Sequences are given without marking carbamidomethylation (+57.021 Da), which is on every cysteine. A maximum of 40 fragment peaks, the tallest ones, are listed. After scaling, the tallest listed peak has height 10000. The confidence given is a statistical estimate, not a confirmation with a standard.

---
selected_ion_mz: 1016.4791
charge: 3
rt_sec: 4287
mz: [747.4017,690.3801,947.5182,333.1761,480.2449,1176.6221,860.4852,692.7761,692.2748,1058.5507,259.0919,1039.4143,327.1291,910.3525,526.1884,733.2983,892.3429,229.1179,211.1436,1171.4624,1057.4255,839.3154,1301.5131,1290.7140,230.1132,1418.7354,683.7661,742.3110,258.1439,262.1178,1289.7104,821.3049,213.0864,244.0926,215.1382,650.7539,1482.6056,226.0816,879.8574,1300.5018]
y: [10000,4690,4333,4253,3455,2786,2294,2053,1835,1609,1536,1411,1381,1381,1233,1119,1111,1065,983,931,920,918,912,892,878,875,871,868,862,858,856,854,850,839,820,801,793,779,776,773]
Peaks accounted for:
mz,ion
333.1761,y3
480.2449,y4
690.3801,y6
747.4017,y7
860.4852,y8
947.5182,y9
1176.6221,y11
1289.7104,y12
526.1884,b5
839.3154,b8
910.3525,b9
1057.4255,b10
1171.4624,b11
1300.5018,b12
650.7539,b12++
879.8574,b16++
258.1439,y2-H2O
1058.5507,y10-NH3
821.3049,b8-H2O
892.3429,b9-H2O
1039.4143,b10-H2O
1482.6056,b14-H2O
211.1436,internal PL
215.1382,internal LT
226.0816,internal NE-H2O
229.1179,internal VE
230.1132,internal TQ
244.0926,internal NE
259.0919,internal EE
262.1178,internal FN
1290.7140,y12 iso1
1301.5131,b12 iso1
Candidate: EN[+0.9840]GHSPSEAFNETVEELTQSLGPLFGEK
Posterior probability: 50%

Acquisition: Digestion was done with trypsin. Recorded with HCD fragmentation (instrument: Q Exactive).